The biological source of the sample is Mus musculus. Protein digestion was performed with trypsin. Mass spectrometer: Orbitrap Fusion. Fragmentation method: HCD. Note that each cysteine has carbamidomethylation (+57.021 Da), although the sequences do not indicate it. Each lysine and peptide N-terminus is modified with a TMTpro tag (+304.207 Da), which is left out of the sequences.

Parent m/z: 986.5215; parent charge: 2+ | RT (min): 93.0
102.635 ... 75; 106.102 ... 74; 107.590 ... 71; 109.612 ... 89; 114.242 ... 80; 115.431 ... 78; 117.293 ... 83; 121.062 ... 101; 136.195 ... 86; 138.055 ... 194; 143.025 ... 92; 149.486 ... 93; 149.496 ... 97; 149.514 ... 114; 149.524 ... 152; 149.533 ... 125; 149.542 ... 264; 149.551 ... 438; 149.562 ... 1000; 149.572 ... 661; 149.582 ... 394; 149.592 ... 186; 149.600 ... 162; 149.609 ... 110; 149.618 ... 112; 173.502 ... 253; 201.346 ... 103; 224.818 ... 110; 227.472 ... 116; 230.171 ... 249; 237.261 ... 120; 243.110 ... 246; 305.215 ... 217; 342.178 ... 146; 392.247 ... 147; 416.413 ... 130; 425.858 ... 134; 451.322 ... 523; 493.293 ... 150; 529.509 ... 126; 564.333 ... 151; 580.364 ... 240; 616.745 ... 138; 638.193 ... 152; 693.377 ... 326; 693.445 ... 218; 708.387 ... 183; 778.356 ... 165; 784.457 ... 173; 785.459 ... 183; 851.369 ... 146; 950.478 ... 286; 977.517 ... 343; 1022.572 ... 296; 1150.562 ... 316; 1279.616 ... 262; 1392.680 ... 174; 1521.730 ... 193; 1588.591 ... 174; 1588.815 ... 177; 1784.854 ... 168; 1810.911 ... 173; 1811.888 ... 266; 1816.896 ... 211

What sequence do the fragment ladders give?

The precursor at m/z 986.5215, charge 2+, has a neutral mass of 1971.028 Da.

The y ions, taken from the C-terminus, build up from water plus a proton (19.018):
y1 451.322: +432.304 = K(+304.21)
y2 580.364: +129.042 = E
y3 693.445: +113.081 = L/I
y 1022.572: +329.127 = residues not identified by this step
End of the y ladder to MH+: 949.46 = residues not identified by this step

b-ion series, N-terminus onward, starting at 1.007 (a proton):
b1 392.247: +391.240 = S with the terminal +304.21
b2 493.293: +101.046 = T
b3 564.333: +71.040 = A
b4 693.377: +129.044 = E
b6 950.478: +257.101 = a gap that could be A + W, or C(+57.02) + P, or E + Q
b8 1150.562: +200.084 = a gap that could be A + E
b9 1279.616: +129.054 = E
b11 1521.730: +242.114 = a gap that could be E + L/I, or N + Q
From: last b ion; to: whole peptide (MH+ - H2O); difference: 432.30 = K(+304.21)

The steps fix STAE[257.101][200.084]ELEK, where a mass stands for residues that they leave open. L is written for L/I.

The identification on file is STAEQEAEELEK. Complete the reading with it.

QE accounts for the 257.101 gap (calc. 257.101).
AE accounts for the 200.084 gap (calc. 200.080).
The peptide's calculated mass is 1971.029 Da.

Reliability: confident, 99%
Fragment ions: 451.322 -> y1 | 580.364 -> y2 | 693.445 -> y3 | 1022.572 -> y6 | 392.247 -> b1 | 493.293 -> b2 | 564.333 -> b3 | 693.377 -> b4 | 950.478 -> b6 | 1150.562 -> b8 | 1279.616 -> b9 | 1392.680 -> b10 | 1521.730 -> b11 | 977.517 -> precursor-H2O^2+ | 305.215 -> intact tag